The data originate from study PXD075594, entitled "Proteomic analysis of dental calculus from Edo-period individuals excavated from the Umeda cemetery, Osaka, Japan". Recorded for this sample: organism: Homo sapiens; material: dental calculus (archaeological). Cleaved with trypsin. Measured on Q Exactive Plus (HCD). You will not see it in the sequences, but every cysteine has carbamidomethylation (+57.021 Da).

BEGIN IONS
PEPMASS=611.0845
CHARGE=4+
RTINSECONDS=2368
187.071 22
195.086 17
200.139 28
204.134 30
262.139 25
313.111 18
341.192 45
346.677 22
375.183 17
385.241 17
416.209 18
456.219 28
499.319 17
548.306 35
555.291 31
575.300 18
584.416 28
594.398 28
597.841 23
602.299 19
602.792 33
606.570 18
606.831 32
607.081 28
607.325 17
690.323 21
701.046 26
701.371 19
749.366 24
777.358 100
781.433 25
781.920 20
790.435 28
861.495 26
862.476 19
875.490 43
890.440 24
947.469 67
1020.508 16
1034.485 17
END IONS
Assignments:
y3: 341.192
b16++: 875.490
b9++: 548.306
prec-NH3++++: 606.831
y5: 555.291
y2: 204.134
prec-NH3++++ 13C: 607.081
b2: 200.139
b14++: 790.435
y4: 456.219
b19+++: 701.046
b7: 861.495
b14-H2O++: 781.433
y7: 749.366
b10++: 597.841
y6++: 346.677
b14-NH3++: 781.920
int. IGTI: 385.241
y7++: 375.183
int. GH: 195.086
Proposed sequence: AKFERTKPHVNIGTIGHVDHGK
How sure: 99%
Mods: none
Molecular formula: C108H173N35O30
Calculated monoisotopic mass: 2440.3088 Da
Bond coverage: 11 of 21
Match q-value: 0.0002